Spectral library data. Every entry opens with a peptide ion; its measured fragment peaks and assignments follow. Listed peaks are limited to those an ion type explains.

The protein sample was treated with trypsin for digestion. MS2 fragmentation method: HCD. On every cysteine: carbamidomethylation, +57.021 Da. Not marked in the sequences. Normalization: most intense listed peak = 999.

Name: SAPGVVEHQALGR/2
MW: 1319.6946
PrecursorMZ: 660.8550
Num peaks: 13
175.12 100 y1
254.15 126 PGV internal
345.22 38 y3
353.22 42 PGVV internal
416.26 35 y4
482.26 38 PGVVE internal
581.82 999 y11++
681.38 159 y6
810.42 193 y7
909.49 223 y8
1008.56 33 y9
1065.58 86 y10
1162.64 81 y11
Confidence: secure, 99%

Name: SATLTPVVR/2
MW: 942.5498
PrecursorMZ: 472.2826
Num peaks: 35
131.08 306 a2
159.08 292 b2
169.13 64 PV-CO internal
173.09 35 AT internal
175.12 265 y1
187.14 251 TL-CO internal
197.13 74 PV internal
215.14 221 TL internal
232.13 19 a3
235.66 53 y4++
242.11 225 b3-H2O
257.16 25 y2-NH3
260.12 201 b3
274.19 29 y2
277.18 45 y5-H2O++
286.18 41 y5++
298.18 36 TPV internal
316.19 49 TLT internal
333.72 37 y6-H2O++
355.20 69 b4-H2O
373.21 20 b4
373.26 34 y3
384.24 205 y7-H2O++
419.76 48 y8-H2O++
453.28 60 y4-NH3
456.25 45 b5-H2O
463.28 49 prec-H2O++
470.31 999 y4
553.35 20 y5-H2O
554.33 29 y5-NH3
571.36 906 y5
666.43 45 y6-H2O
684.44 425 y6
767.48 42 y7-H2O
785.49 453 y7
Confidence: secure, 99%

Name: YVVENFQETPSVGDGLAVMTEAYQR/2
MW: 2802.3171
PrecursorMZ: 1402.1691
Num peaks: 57
175.12 61 y1
229.12 33 VE internal
235.14 70 a2
244.09 21 EN internal
258.11 22 QE internal
263.14 110 b2
276.13 39 FQ internal
303.18 72 y2
341.14 21 QET-H2O internal
343.16 80 VEN internal
359.16 30 QET internal
362.21 52 b3
373.15 47 ENF-H2O internal
390.18 37 NFQ internal
391.16 30 ENF internal
405.18 16 FQE internal
456.21 20 QETP internal
466.24 100 y3
490.23 51 VENF internal
491.25 38 b4
506.22 34 FQET internal
519.22 53 ENFQ internal
537.28 164 y4
588.27 71 b5-NH3
605.29 63 b5
666.32 93 y5
724.36 31 a6
735.33 60 b6-NH3
752.36 124 b6
767.37 212 y6
847.41 29 y16++
863.39 59 b7-NH3
880.42 50 b7
898.41 411 y7
981.47 23 a8
991.45 18 b8-H2O
992.43 42 b8-NH3
997.47 181 y8
1009.46 76 b8
1068.51 239 y9
1092.50 58 b9-H2O
1093.49 79 b9-NH3
1110.51 93 b9
1181.59 37 y10
1238.62 335 y11
1353.64 71 y12
1375.65 31 b12-H2O
1392.66 16 y13-H2O
1393.66 43 b12
1410.66 565 y13
1509.73 82 y14
1596.76 75 y15
1675.81 35 y16-H2O
1676.80 57 y16-NH3
1693.82 999 y16
1794.86 242 y17
1923.90 126 y18
Confidence: secure, 99%

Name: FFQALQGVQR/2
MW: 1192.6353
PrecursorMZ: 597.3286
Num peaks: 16
120.08 644 Imm-F
175.12 362 y1
267.15 594 a2
295.14 171 b2
303.18 91 y2
347.17 87 FQA internal
423.20 231 b3
459.27 456 y4
494.24 132 b4
570.30 82 y5-NH3
587.33 520 y5
700.41 568 y6
771.45 999 y7
882.48 189 y8-NH3
899.50 831 y8
1046.57 71 y9
Confidence: probable, 90%